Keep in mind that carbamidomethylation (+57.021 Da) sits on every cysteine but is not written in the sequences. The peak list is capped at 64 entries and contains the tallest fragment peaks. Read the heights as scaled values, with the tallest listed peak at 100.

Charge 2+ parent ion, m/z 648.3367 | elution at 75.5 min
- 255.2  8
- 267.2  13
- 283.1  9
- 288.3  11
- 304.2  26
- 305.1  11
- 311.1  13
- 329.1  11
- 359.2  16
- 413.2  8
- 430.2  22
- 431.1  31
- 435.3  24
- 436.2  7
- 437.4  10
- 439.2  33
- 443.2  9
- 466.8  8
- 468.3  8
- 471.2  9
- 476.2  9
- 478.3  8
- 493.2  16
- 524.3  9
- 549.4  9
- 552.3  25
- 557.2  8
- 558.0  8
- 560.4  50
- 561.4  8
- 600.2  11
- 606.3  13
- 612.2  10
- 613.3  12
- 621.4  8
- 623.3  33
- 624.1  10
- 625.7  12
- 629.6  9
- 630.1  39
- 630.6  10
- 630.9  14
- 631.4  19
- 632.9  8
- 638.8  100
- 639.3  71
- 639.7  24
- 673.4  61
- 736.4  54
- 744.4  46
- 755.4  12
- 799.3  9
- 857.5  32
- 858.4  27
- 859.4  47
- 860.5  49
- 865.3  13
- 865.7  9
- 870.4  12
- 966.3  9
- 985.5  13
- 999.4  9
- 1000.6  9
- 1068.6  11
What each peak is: [(283.1, "a2"), (311.1, "b2"), (413.2, "y3-H2O"), (431.1, "y3"), (439.2, "b3"), (524.3, "a4"), (552.3, "b4"), (560.4, "y4"), (561.4, "y4 M+1"), (606.3, "b5-NH3"), (623.3, "b5"), (639.3, "precursor-H2O^2"), (673.4, "y5"), (736.4, "b6"), (744.4, "y6"), (857.5, "y7"), (865.3, "b7"), (985.5, "y8")]
Hits: {"FYQLALEQQR": "firm, 99%"}
Calculated mass: 1294.6670 Da | Error: -6.3 ppm | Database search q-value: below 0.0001 | Source protein: Bile salt export pump (AB1Y20_022868, A0AB34JDX3) | Position in protein: 680-689 | Measured neutral mass: 1294.659 Da

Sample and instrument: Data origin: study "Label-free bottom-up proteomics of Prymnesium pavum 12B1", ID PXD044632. Sample organism: Prymnesium parvum. Experimental condition: strain: 12B1; material: lyophilized cell pellet; extract: tryptic peptides (urea/SDS lysate). Enzyme used for proteolysis: trypsin. Data were collected with CID fragmentation on Orbitrap Fusion. MS2 resolution: low (0.5 m/z tolerance).